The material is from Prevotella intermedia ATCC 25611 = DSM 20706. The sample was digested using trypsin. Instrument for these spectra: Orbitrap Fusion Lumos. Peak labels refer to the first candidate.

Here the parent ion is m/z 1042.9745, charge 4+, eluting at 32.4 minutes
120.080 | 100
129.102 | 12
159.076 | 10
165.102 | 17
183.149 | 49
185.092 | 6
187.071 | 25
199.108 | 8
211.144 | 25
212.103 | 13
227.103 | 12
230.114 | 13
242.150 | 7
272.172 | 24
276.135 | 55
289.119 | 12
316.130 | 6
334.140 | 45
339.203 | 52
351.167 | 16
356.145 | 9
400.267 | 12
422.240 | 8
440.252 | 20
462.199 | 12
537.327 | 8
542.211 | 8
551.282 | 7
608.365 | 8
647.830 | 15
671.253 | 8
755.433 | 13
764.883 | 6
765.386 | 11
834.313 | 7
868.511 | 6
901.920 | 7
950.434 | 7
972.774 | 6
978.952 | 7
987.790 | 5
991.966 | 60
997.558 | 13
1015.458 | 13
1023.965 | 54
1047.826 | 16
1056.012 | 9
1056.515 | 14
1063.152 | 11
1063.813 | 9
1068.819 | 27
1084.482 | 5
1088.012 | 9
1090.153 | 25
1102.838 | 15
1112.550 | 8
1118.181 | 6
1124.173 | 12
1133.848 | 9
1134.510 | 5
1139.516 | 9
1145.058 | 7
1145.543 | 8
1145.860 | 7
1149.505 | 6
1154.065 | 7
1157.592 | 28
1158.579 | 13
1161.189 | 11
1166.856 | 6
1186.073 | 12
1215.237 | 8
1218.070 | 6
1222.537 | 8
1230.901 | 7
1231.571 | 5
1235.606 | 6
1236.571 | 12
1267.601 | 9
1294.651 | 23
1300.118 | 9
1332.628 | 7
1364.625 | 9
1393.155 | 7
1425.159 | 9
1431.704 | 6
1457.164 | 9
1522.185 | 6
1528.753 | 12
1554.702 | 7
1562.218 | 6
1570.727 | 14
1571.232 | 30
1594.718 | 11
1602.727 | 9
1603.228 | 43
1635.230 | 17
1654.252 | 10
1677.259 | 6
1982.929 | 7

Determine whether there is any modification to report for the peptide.
Yes, it has oxidation on M16, oxidation on M20, carbamidomethylation on C22 and carbamidomethylation on C26.

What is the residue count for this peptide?
34 residues long.

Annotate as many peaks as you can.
{"120.080": "imm. F", "159.076": "a2", "187.071": "b2", "272.172": "y2", "316.130": "b3-H2O", "334.140": "b3", "339.203": "QPI internal", "356.145": "PEE internal", "400.267": "y3", "440.252": "PIQT internal", "462.199": "b4", "537.327": "y4", "542.211": "PEEGE internal", "608.365": "y5", "647.830": "y10^2", "671.253": "PEEGEE internal", "755.433": "y6", "764.883": "y12^2", "765.386": "y12^2 isotope", "868.511": "y7", "901.920": "y14^2", "991.966": "y16-CH4SO^2", "997.558": "y8", "1015.458": "y16-NH3^2", "1023.965": "y16^2", "1056.012": "y17-CH4SO^2", "1056.515": "y17-CH4SO^2 isotope", "1088.012": "y17^2", "1090.153": "y26^3", "1157.592": "y9", "1186.073": "y19-CH4SO^2", "1218.070": "y19^2", "1236.571": "y30^3", "1294.651": "y10", "1425.159": "y23-CH4SO^2", "1431.704": "y11", "1457.164": "y23^2", "1528.753": "y12", "1982.929": "y16-CH4SO"}

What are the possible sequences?
DAFQPIQTPEEGEEYM(ox)LKPM(ox)NC(cam)PHHC(cam)EIFAHKPR [almost certain, 99%]